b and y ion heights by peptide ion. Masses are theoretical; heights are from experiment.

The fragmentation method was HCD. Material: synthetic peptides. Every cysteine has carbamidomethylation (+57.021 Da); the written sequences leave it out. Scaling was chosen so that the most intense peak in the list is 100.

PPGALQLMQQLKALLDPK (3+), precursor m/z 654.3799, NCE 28
147.113	4	y1
244.166	92	y2
436.255	1	b5
513.321	1	y9++
564.314	2	b6
642.871	1	y11++
656.398	2	y6
677.398	5	b7
688.890	7	b13++
699.413	1	y12++
745.432	7	b14++
763.442	1	y13++
784.493	3	y7
801.974	2	b15++
808.439	6	b8
819.984	1	y14++
859.487	100	b16++
884.013	2	y16++
897.577	1	y8
908.013	1	b17++
932.540	4	y17++
936.497	3	b9
1025.635	1	y9
1064.556	5	b10
1177.640	8	b11
1305.735	1	b12

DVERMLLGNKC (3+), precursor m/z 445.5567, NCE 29
179.048	23	y1
211.097	1	y3++
215.103	16	b2
239.608	1	y4++
250.627	11	b4++
296.150	11	y5++
307.143	26	y2
316.147	5	b5++
344.145	1	b3
372.689	3	b6++
421.186	11	y3
429.231	1	b7++
478.208	82	y4
496.262	10	y8++
500.246	39	b4
560.784	100	y9++
591.292	48	y5
610.318	4	y10++
631.287	54	b5
704.376	5	y6
744.371	49	b6
857.455	2	b7

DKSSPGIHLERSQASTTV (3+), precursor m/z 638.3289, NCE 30
110.071	24	imm(H)
118.086	45	y1
219.134	100	y2
244.129	47	b2
320.182	8	y3
331.161	20	b3
407.214	2	y4
411.709	24	b8++
418.193	13	b4
468.251	5	b9++
478.251	2	y5
532.772	2	b10++
546.288	3	y10++
572.267	5	b6
606.309	4	y6
610.823	3	b11++
614.818	18	y11++
654.339	2	b12++
671.360	1	y12++
685.352	15	b7
699.870	3	y13++
718.368	14	b13++
748.397	45	y14++
753.887	25	b14++
791.913	18	y15++
797.403	36	b15++
822.410	7	b8
835.429	71	y16++
847.926	45	b16++
849.442	4	y8
898.450	25	b17++
935.495	2	b9
978.485	13	y9
1064.537	2	b10
1091.569	15	y10
1228.628	8	y11

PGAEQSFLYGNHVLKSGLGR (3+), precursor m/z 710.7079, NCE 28
155.081	39	b2
175.119	9	y1
226.119	36	b3
232.140	2	y2
355.161	46	b4
402.246	13	y4
415.266	3	y8++
483.220	23	b5
483.796	20	y9++
489.278	38	y5
540.817	3	y10++
569.328	24	y11++
570.252	9	b6
617.373	32	y6
650.860	44	y12++
651.299	46	b12++
700.833	32	b13++
707.402	41	y13++
717.320	9	b7
730.457	100	y7
757.375	15	b14++
780.936	47	y14++
821.423	11	b15++
824.452	88	y15++
829.525	36	y8
830.404	9	b8
888.481	58	y16++
953.003	29	y17++
966.584	8	y9
988.521	32	y18++
993.468	8	b9
1017.032	63	y19++
1050.489	2	b10
1137.649	8	y11
1164.532	9	b11
1300.712	8	y12

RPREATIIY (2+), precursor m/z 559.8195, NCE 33
182.081	58	y1
254.161	8	b2
270.156	21	b4++
295.165	28	y2
305.675	14	b5++
356.198	100	b6++
410.262	8	b3
412.741	97	b7++
469.283	53	b8++

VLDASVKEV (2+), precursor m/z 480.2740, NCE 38
118.086	7	y1
213.160	39	b2
247.129	4	y2
328.187	21	b3
357.213	14	b7++
375.224	100	y3
399.224	1	b4
474.292	12	y4
486.256	4	b5
561.324	9	y5
632.361	10	y6
747.388	15	y7
842.462	2	b8
860.472	5	y8

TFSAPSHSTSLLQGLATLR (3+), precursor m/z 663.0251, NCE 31
175.119	14	y1
249.123	33	b2
288.203	6	y2
336.155	9	b3
389.251	15	y3
460.288	29	y4
573.372	12	y5
630.393	100	y6
698.899	7	y13++
707.852	5	b14++
742.415	7	y14++
758.452	68	y7
790.941	47	y15++
826.460	9	y16++
869.976	52	y17++
871.536	17	y8
943.510	6	y18++
984.620	6	y9
1003.448	9	b10
1071.652	9	y10
1116.532	19	b11
1229.616	9	b12
1259.732	10	y12

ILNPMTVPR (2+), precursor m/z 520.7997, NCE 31
227.175	34	b2
272.172	11	y2
302.168	1	y5++
341.218	12	b3
350.694	27	y6++
371.240	5	y3
407.716	7	y7++
472.288	17	y4
569.312	1	b5
603.328	12	y5
700.381	100	y6
814.424	59	y7
927.508	7	y8

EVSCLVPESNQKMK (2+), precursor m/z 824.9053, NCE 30
147.113	2	y1
229.118	4	b2
278.153	2	y2
316.150	1	b3
406.248	2	y3
476.181	5	b4
481.242	3	y8++
530.776	1	y9++
534.307	1	y4
589.265	13	b5
648.350	2	y5
667.334	1	y11++
688.333	3	b6
710.850	3	y12++
735.382	6	y6
760.384	3	y13++
864.424	2	y7
961.477	100	y8
1060.546	19	y9
1173.630	6	y10
1333.660	2	y11
1420.692	4	y12

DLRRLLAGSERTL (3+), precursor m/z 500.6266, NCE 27
132.102	53	y1
229.118	18	b2
233.150	28	y2
271.164	42	b4++
303.166	13	y5++
327.706	9	b5++
331.677	14	y6++
367.196	12	y7++
384.248	24	b6++
389.251	32	y3
419.767	26	b7++
448.277	10	b8++
480.280	54	y9++
491.793	32	b9++
556.315	69	b10++
558.330	12	y10++
605.325	33	y5
662.347	100	y6
733.384	82	y7
846.468	11	y8
959.552	13	y9

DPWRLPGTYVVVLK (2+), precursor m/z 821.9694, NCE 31
147.113	15	y1
260.197	17	y2
359.265	9	y3
543.772	8	b9++
593.306	26	b10++
642.840	12	b11++
668.352	3	b5
692.375	3	b12++
764.456	100	y13++
1086.537	8	b9
1185.605	13	b10
1284.674	12	b11
1383.742	8	b12
1496.826	2	b13

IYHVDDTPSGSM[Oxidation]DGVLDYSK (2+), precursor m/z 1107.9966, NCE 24
147.113	5	y1
234.145	18	y2
397.208	47	y3
414.214	70	b3
512.235	31	y4
513.282	56	b4
625.319	26	y5
628.309	26	b5
743.336	50	b6
781.409	46	y7
844.384	79	b7
969.923	100	y18++
1085.490	15	b10
1319.557	10	b12
1371.610	77	y13
1434.584	24	b13
1472.657	29	y14
1590.674	14	b15
1702.711	40	y16
1801.780	24	y17

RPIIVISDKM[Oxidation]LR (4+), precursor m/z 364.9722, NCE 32
175.119	75	y1
254.161	30	b2
282.170	7	y4++
288.203	25	y2
367.245	100	b3
383.200	42	y6++
435.238	9	y3
439.742	17	y7++
480.329	48	b4
563.333	21	y4
579.398	14	b5
678.360	11	y5
765.392	34	y6

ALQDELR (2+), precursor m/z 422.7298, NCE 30
175.119	32	y1
185.128	24	b2
288.203	23	y2
313.187	5	b3
330.669	2	y5++
387.211	5	y6++
417.246	18	y3
532.273	46	y4
660.331	100	y5
773.415	4	y6